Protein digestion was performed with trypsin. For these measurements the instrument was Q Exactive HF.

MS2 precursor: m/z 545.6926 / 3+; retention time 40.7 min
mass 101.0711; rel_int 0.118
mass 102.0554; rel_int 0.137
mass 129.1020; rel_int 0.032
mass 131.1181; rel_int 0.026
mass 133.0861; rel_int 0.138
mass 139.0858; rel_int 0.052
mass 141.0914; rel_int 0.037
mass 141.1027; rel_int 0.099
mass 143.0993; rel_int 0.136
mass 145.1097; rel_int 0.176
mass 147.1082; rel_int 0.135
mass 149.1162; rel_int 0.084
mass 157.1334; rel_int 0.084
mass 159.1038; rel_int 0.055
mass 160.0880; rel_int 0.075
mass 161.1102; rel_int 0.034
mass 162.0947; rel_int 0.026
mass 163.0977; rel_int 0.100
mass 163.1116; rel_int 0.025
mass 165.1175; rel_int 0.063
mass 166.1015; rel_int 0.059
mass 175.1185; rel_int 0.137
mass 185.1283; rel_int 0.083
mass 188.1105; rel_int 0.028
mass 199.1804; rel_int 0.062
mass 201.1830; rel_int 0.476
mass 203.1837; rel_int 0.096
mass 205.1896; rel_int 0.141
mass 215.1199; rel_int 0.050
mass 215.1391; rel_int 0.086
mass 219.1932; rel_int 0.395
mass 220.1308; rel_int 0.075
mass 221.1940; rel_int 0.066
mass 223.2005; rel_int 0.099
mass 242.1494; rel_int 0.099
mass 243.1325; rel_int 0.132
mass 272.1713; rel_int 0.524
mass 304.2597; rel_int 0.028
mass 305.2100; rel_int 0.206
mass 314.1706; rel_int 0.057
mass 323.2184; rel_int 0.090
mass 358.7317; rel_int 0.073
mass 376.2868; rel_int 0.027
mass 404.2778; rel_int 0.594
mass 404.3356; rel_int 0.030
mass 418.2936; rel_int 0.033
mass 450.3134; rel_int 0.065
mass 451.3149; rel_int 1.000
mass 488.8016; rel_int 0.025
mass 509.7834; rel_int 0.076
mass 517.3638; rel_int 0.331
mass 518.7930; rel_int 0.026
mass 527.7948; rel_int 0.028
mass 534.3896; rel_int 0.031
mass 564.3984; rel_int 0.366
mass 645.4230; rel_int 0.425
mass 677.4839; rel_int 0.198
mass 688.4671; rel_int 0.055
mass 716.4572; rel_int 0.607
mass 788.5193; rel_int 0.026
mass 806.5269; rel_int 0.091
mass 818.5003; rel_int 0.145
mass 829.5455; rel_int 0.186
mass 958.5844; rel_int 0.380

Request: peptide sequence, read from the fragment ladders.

Neutral precursor mass: 1634.056 Da, from m/z 545.6926 at charge 3+.

Series: y; read from: C-terminus; start: water plus a proton (19.018):
y1 451.3149: +432.2971 = K(+304.21)
y2 564.3984: +113.0835 = L/I
y3 677.4839: +113.0855 = L/I
y4 806.5269: +129.0430 = E
Going from the last y ion to the whole peptide (MH+): 828.54 = residues not identified by this step

Reading from the N-terminal end, the b series starts at a proton (1.007):
b1 404.2778: +403.2705 = V with the terminal +304.21
b2 517.3638: +113.0860 = L/I
b3 645.4230: +128.0592 = Q
b4 716.4572: +71.0342 = A
b5 829.5455: +113.0883 = L/I
b6 958.5844: +129.0389 = E
Spacing between the final b ion and MH+ minus water: 658.47 = residues not identified by this step

The peptide (+304.21)-VLQALELLK(+304.21) is the match, with a theoretical mass of 1634.059 Da. The ladders do not distinguish L from I.

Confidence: confident, 99%
Fragment assignments:
451.3149: y1
564.3984: y2
677.4839: y3
806.5269: y4
404.2778: b1
517.3638: b2
645.4230: b3
716.4572: b4
829.5455: b5
958.5844: b6
788.5193: y4-18
376.2868: a1
688.4671: a4
157.1334: internal AL-28
185.1283: internal AL
215.1391: internal LE-28
242.1494: internal LQ
243.1325: internal LE
314.1706: internal ALE
101.0711: imm. Q
102.0554: imm. E
305.2100: intact tag